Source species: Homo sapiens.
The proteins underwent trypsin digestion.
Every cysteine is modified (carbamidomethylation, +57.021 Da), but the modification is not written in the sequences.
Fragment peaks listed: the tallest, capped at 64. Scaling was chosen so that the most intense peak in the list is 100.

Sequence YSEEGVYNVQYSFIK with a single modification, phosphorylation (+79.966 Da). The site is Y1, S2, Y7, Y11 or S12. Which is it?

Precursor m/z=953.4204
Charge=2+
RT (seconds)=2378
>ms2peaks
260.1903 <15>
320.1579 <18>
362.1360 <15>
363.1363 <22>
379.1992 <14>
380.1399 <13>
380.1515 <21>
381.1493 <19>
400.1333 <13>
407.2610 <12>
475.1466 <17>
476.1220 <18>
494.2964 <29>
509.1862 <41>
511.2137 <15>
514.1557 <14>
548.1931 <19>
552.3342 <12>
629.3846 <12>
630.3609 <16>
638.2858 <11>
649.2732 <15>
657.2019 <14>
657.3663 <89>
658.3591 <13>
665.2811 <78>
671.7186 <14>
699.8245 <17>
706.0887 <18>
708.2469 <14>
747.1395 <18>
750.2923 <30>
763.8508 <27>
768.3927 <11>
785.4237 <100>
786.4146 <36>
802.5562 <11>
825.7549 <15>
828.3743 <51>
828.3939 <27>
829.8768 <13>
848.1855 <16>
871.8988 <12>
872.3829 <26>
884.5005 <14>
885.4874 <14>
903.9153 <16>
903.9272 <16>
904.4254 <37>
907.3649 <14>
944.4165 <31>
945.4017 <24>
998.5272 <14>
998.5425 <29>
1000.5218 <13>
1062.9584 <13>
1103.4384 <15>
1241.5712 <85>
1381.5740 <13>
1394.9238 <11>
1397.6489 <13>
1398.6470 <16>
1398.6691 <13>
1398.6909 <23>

Fits Y7, not Y11: y5 at 657.3663, y6 at 785.4237 and y7 at 884.5005. The signal assigned to b6 at 665.2811, y13++ at 828.3743 and y9 at 1241.5712 is compatible with Y7 and not with S2. Placement on Y7 fits y4 at 494.2964, y5 at 657.3663 and y6 at 785.4237; placement on S12 does not. Y7 bears the modification, and the peptide is YSEEGVY[+79.9663]NVQYSFIK.

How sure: very strong
Annotation: y3 407.26 | y4 494.30 | y5 657.37 | y6 785.42 | y7 884.50 | y8 998.53 | y9 1241.57 | y11 1397.65 | y12++ 763.85 | y13++ 828.37 | y14++ 871.90 | b3 380.14 | b4 509.19 | b6 665.28 | y6-NH3 768.39 | b3-H2O 362.14 | b5-H2O 548.19 | parent-H3PO4++ 904.43 | parent-H2O++ 944.42 | y11 iso1 1398.65